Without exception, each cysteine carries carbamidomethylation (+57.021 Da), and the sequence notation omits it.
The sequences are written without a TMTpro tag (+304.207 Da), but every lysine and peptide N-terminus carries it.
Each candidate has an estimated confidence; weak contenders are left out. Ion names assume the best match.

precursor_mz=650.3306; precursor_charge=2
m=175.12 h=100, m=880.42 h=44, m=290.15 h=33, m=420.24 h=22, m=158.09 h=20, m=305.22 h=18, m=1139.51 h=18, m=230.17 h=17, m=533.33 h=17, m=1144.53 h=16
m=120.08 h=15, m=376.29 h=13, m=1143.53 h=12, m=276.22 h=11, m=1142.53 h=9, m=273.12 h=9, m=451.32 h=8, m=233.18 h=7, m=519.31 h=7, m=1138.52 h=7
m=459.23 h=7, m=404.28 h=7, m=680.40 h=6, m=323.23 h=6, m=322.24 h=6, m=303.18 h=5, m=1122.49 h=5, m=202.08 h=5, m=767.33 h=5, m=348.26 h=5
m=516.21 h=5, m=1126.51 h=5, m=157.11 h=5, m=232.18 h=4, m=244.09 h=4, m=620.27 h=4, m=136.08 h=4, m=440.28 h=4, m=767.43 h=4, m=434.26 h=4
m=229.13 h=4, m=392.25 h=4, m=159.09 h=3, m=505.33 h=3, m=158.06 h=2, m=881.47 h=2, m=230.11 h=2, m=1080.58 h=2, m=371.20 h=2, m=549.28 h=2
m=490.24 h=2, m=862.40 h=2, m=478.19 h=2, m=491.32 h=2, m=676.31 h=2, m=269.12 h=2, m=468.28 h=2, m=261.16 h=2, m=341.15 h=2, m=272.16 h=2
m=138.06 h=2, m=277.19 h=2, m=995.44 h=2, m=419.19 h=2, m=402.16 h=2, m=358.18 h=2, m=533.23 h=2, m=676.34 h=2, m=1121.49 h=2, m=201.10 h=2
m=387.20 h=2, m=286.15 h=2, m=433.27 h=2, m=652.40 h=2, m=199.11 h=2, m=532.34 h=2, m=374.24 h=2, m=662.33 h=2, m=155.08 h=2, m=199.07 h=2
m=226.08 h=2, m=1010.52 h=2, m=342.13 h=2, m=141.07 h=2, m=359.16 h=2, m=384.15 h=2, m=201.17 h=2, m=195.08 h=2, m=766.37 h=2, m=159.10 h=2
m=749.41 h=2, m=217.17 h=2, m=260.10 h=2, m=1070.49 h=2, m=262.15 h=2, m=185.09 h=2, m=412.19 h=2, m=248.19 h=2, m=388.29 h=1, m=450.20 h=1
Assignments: y1 at 175.12, y2 at 290.15, y3 at 419.19, y4 at 533.23, y5 at 620.27, y6 at 767.33, y7 at 880.42, b1 at 420.24, b2 at 533.33, b3 at 680.40, b4 at 767.43, b5 at 881.47, b6 at 1010.52, y1-H2O at 157.11, y1-NH3 at 158.09, y2-NH3 at 273.12, y3-NH3 at 402.16, y4-NH3 at 516.21, y7-H2O at 862.40, b4-H2O at 749.41, a1 at 392.25, a2 at 505.33, a3 at 652.40, internal SN at 202.08, internal NE-H2O at 226.08, internal NE at 244.09, internal IF at 261.16, internal FSNE at 478.19, immonium F at 120.08, tag ion at 305.22
Call: DIFSNEDR
Match probability: 99%
Not ruled out: n/a
Modified residues: only the fixed ones
Formula: C49[13C]7H87N13[15N]2O20
Mass error: +3.0 ppm
Bonds covered: 7 of 7
Protein's organism: Rattus norvegicus
Residues whose order the peaks leave open: none

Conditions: The material is from Rattus norvegicus. Recorded for this sample: material: whole brain. The digest was prepared with trypsin. Mass spectrometer Orbitrap Fusion, fragmentation HCD.